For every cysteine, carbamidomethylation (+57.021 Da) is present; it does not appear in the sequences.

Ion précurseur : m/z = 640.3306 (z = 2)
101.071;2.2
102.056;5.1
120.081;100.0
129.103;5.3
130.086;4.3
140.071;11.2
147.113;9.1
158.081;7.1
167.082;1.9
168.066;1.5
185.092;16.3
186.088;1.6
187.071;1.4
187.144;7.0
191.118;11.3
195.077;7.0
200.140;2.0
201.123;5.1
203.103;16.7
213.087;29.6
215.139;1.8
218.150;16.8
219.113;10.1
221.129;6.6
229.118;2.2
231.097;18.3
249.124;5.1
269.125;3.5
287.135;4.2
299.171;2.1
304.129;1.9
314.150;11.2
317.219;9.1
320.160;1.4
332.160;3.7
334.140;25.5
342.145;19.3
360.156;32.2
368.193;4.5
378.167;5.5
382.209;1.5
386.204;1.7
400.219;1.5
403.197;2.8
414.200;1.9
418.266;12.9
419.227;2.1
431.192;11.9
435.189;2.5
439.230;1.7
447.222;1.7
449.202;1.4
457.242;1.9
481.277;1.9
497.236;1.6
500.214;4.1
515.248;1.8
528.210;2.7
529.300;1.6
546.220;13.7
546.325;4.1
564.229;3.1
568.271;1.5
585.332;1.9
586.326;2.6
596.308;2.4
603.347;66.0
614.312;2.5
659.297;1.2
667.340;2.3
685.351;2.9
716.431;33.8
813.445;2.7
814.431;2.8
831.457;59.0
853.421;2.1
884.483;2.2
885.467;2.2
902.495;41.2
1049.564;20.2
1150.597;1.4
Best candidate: ETFADIGQTVAK
Conf.: firm, 99%
Molecular formula: C56H90N14O20 | Monoisotopic mass: 1278.6456 Da | Matched intensity: 82% | Species: Photorhabdus laumondii | Order not shown by the fragments: E1-T2
What each peak is: 101.071 [immonium Q], 102.056 [a1], 120.081 [immonium F], 129.103 [y1-18], 130.086 [y1-17], 147.113 [y1], 186.088 [int(GQ)], 187.071 [int(AD)], 191.118 [int(FA-28)], 200.140 [y2-18], 201.123 [y2-17], 203.103 [a2], 213.087 [b2-18], 218.150 [y2], 219.113 [int(FA)], 221.129 [int(TF-28)], 229.118 [int(DI)], 231.097 [b2], 249.124 [int(TF)], 269.125 [int(GQT-18)], 287.135 [int(GQT)], 299.171 [int(IGQ)], 317.219 [y3], 320.160 [int(TFA)], 334.140 [int(FAD)], 360.156 [b3-18], 378.167 [b3], 386.204 [int(GQTV)], 400.219 [int(IGQT)], 414.200 [int(DIGQ)], 418.266 [y4], 431.192 [b4-18], 435.189 [int(TFAD)], 447.222 [int(FADI)], 449.202 [b4], 529.300 [y5-17], 546.220 [b5-18], 546.325 [y5], 564.229 [b5], 585.332 [y6-18], 603.347 [y6], 716.431 [y7], 813.445 [y8-18], 814.431 [y8-17], 831.457 [y8], 884.483 [y9-18], 885.467 [y9-17], 902.495 [y9], 1049.564 [y10]

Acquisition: In terms of species, the sample is from Photorhabdus laumondii. Digest: trypsin. The instrument in this experiment was Q Exactive.